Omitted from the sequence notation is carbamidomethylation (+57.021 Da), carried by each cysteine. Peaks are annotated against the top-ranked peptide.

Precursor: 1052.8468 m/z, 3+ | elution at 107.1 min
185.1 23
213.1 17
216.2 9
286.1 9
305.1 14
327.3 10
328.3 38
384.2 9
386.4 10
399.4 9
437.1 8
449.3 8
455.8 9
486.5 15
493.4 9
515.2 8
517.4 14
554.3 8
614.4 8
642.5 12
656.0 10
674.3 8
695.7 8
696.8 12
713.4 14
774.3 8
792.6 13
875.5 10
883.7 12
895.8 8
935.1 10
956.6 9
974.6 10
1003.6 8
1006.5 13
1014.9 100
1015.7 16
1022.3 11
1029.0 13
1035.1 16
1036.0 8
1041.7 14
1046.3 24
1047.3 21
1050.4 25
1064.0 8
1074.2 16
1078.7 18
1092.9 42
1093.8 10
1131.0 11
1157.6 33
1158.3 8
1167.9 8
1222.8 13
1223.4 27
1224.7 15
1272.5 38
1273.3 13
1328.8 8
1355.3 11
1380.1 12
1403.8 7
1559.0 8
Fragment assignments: 305.1 [y3+] | 517.4 [y5+] | 1014.9 [y18++] | 1064.0 [y19++] | 1092.9 [y20++] | 1157.6 [y21++] | 1222.8 [y22++] | 1272.5 [y23++] | 1380.1 [y25++] | 213.1 [b2+] | 328.3 [b3+] | 399.4 [b4+] | 486.5 [b5+] | 614.4 [b6+] | 713.4 [b7+] | 1403.8 [y13-NH3+] | 956.6 [b9-NH3+] | 185.1 [a2+]
Peptide matches:
- VLDASQVMEGVPEMIHDIQVEATFPDGTK (99%)
Mods: none; Elemental formula: C137H218N34O47S2; Mass error: +1.0 ppm; Matched intensity: 43%; Measured neutral mass: 3155.519 Da; Residues the ladder does not order: V1-L2, P12-F24, P25-D26, G27-K29

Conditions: The sample under study is from Methylorubrum extorquens PA1. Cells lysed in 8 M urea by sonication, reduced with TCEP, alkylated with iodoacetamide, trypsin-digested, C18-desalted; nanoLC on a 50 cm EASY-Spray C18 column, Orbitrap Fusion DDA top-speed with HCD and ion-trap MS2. Recorded for this sample: strain: PA1; material: bacterial cells. Proteins were digested with trypsin. Instrument: Orbitrap Fusion (fragmentation by HCD). Expect fragment mass errors of up to 0.5 m/z.